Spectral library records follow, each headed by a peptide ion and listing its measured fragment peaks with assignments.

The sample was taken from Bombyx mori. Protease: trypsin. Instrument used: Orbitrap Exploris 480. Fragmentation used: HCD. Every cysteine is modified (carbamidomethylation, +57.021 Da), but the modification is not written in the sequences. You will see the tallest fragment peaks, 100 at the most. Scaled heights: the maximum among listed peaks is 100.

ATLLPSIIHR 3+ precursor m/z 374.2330
120.081 (52)
126.128 (7)
127.087 (19)
128.107 (5)
129.102 (16)
130.066 (5)
130.086 (8)
136.076 (19)
143.118 (5)
145.097 (54) (a2)
147.113 (17)
155.081 (9) (b2-H2O)
157.097 (19) (PS-CO internal)
158.092 (9) (y1-NH3)
159.093 (3)
167.082 (7) (PS-H2O internal)
169.134 (4)
173.092 (32) (b2)
173.129 (7) (SI-CO internal)
175.090 (3)
175.119 (86) (y1)
175.139 (3)
183.149 (7) (LP-CO internal)
185.092 (29) (PS internal)
187.144 (51) (TL-CO internal)
187.164 (3)
197.129 (10) (TL-H2O internal)
197.165 (3)
199.181 (69) (LL-CO internal)
200.140 (3)
201.102 (3)
201.124 (7) (SI internal)
207.114 (3)
211.144 (6) (LP internal)
215.139 (22) (TL internal)
225.123 (3)
225.159 (3)
227.176 (22) (LL internal)
228.135 (7)
228.292 (6)
229.098 (3)
231.114 (3)
233.130 (9)
233.163 (4)
245.124 (9)
249.151 (7)
252.144 (4)
261.124 (5)
261.158 (3)
262.153 (3)
263.146 (3)
268.166 (25) (b3-H2O)
280.166 (10) (LPS-H2O internal)
285.009 (3)
286.011 (5)
286.176 (3) (b3)
287.008 (6)
288.010 (6)
294.181 (4)
295.151 (9) (y2-NH3)
298.176 (11) (LPS internal)
299.665 (3)
301.131 (6)
301.687 (3)
305.157 (3)
312.179 (26) (y2)
313.188 (6)
322.188 (6)
340.199 (3)
352.714 (5) (y6-H2O++)
356.071 (17)
357.068 (5)
357.224 (14)
358.070 (9)
358.211 (8)
361.719 (79) (y6++)
372.168 (5)
381.251 (3) (b4-H2O)
388.227 (3)
408.239 (3) (y3-NH3)
411.263 (3) (LLPS internal)
418.263 (5) (y7++)
425.263 (51) (y3)
470.258 (6)
532.312 (3)
538.346 (41) (y4)
548.322 (5) (PSIIH internal)
565.342 (4)
607.372 (4) (y5-H2O)
608.358 (5) (y5-NH3)
625.248 (3)
625.379 (99) (y5)
625.513 (3)
633.358 (3)
635.362 (7)
704.423 (6) (y6-H2O)
705.411 (8) (y6-NH3)
722.432 (100) (y6)
722.598 (3)
835.515 (9) (y7)
Match confidence: almost certain, 99%

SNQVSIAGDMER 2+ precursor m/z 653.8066
136.076 (8)
147.113 (10)
152.082 (3)
156.077 (4)
157.061 (3)
166.098 (6)
173.128 (5)
174.088 (2) (a2)
175.119 (17) (y1)
179.093 (2)
183.113 (4)
185.056 (6) (b2-NH3)
187.108 (9)
193.109 (4)
194.092 (3)
195.088 (11)
197.103 (3)
200.141 (6)
201.123 (4)
202.083 (20) (b2)
207.088 (3)
211.121 (9)
217.082 (5)
219.109 (9)
221.104 (4)
225.098 (17)
228.134 (5)
229.117 (4)
239.114 (77)
240.114 (6)
243.109 (7)
258.145 (3)
292.104 (23)
300.192 (4) (VSI internal)
308.133 (2)
310.116 (6)
313.114 (14) (b3-NH3)
318.120 (3)
324.167 (4)
326.141 (4)
330.136 (30)
336.130 (17)
354.141 (70)
367.160 (8)
384.188 (5)
399.187 (3)
401.219 (3)
412.185 (3) (b4-NH3)
415.219 (5)
421.220 (10)
422.214 (2)
423.163 (7)
429.215 (5) (b4)
435.203 (18) (y3)
436.200 (3)
439.231 (29)
441.173 (16)
449.216 (9)
453.208 (2)
458.262 (3)
467.225 (46)
495.220 (3)
498.254 (4)
504.254 (2)
508.255 (5)
509.238 (3)
512.236 (2)
516.262 (7)
520.288 (10)
521.282 (5)
522.230 (5)
526.261 (9)
536.248 (13)
538.297 (20)
540.242 (13)
544.261 (5) (y10-H2O++)
548.283 (14)
549.279 (4)
550.224 (3) (y4)
552.278 (2)
554.258 (20)
566.294 (31)
589.315 (4)
590.302 (3)
591.302 (5)
607.252 (18) (y5)
607.343 (4)
608.308 (8)
609.302 (13)
617.304 (22)
625.332 (16)
635.316 (75)
661.264 (3) (y6-NH3)
678.288 (40) (y6)
791.373 (20) (y7)
860.395 (3) (y8-H2O)
878.405 (100) (y8)
977.472 (34) (y9)
1088.505 (4) (y10-NH3)
1105.526 (6) (y10)
Match confidence: almost certain, 99%

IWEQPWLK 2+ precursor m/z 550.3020
116.071 (5)
120.081 (20)
128.071 (5)
129.066 (3)
129.102 (19) (y1-H2O)
130.065 (15)
130.086 (13) (y1-NH3)
132.081 (13)
136.076 (30)
141.102 (100)
147.113 (21) (y1)
157.061 (11)
157.109 (3)
158.093 (8)
159.076 (5)
159.092 (62) (W immonium)
169.134 (4)
170.060 (10)
171.078 (3)
175.072 (5)
175.119 (60)
179.082 (5)
185.129 (4)
187.087 (15)
190.097 (3)
197.129 (6)
199.181 (25)
201.123 (5)
203.066 (9)
216.102 (4)
227.179 (11)
228.275 (5)
228.300 (3)
229.118 (9)
240.099 (7)
255.108 (6)
256.144 (19)
258.109 (9)
260.197 (16) (y2)
261.157 (5)
272.176 (43) (a2)
273.120 (11)
284.140 (42)
288.136 (4)
290.134 (6)
298.214 (6)
299.102 (5)
300.171 (18) (b2)
305.161 (16)
316.130 (8)
318.125 (4)
321.157 (7)
322.187 (49)
338.184 (7)
355.155 (4)
375.198 (5)
376.190 (4)
395.175 (8)
397.225 (18) (PWL internal)
406.651 (7)
427.662 (10)
431.206 (4)
436.667 (8)
444.186 (6) (WEQ internal)
446.275 (8) (y3)
451.266 (8)
485.173 (6)
485.668 (4)
498.781 (3)
511.701 (5)
523.225 (3)
533.277 (5)
541.242 (5) (WEQP internal)
541.719 (11)
543.331 (74) (y4)
582.308 (26)
647.353 (5)
653.380 (10)
654.358 (19) (y5-NH3)
655.349 (8)
656.340 (4)
668.206 (4)
668.383 (3)
669.395 (3)
671.390 (5) (y5)
690.317 (4)
691.308 (3)
739.378 (3)
768.388 (27)
780.305 (4)
782.424 (11) (y6-H2O)
794.423 (3)
798.312 (3)
800.434 (34) (y6)
803.412 (5)
822.430 (3)
824.334 (7)
874.450 (7)
899.433 (7)
986.513 (25) (y7)
Match confidence: almost certain, 99%